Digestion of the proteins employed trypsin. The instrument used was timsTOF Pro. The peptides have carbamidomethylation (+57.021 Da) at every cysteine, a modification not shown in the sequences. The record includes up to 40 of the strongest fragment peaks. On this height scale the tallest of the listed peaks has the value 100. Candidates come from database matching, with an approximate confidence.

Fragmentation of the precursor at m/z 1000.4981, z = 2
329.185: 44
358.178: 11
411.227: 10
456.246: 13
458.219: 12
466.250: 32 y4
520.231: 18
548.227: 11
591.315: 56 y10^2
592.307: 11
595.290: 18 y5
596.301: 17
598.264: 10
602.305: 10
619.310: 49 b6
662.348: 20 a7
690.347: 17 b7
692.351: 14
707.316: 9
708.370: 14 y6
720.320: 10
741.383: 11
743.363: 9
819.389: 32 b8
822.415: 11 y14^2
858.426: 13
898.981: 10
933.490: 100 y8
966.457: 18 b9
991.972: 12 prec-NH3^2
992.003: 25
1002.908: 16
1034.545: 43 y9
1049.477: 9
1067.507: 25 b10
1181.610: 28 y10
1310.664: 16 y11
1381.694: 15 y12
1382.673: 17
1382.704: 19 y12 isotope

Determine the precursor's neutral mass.
Taking the proton mass 1.00728 off the m/z and then multiplying by 2 gives 1998.982 Da.

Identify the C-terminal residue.
It is arginine (R).

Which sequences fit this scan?
1. GEGIYVAEFTPQIEGPHR, 0.99